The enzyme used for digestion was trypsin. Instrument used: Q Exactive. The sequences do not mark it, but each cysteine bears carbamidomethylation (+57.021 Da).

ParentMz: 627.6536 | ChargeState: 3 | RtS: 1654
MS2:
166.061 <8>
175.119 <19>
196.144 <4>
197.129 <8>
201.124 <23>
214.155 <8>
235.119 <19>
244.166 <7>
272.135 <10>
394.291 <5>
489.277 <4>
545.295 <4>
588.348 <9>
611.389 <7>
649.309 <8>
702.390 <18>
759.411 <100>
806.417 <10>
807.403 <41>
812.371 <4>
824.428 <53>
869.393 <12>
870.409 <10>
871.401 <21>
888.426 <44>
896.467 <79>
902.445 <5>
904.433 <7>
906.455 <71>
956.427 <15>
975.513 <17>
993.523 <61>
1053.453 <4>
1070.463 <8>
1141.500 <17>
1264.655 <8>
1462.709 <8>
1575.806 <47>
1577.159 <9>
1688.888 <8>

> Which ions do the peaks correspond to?
y1 = 175.119 | a2 = 214.155 | internal PH = 235.119 | internal DR = 272.135 | y4 = 489.277 | y5 = 588.348 | y6 = 702.390 | y7 = 759.411 | b7-CH4SO = 824.428 | b7-H2O = 870.409 | b7-NH3 = 871.401 | b7 = 888.426 | y8 = 896.467 | y9-H2O = 975.513 | y9 = 993.523 | y11 = 1264.655 | y13-CH4SO = 1462.709 | y14-CH4SO = 1575.806 | y15-CH4SO = 1688.888

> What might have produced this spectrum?
* QLLM(+15.99)DRDPHGNVQVSR (99%)

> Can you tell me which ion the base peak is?
For m/z 759.411, the assignment is y7: the last 7 residues (GNVQVSR), charge 1+.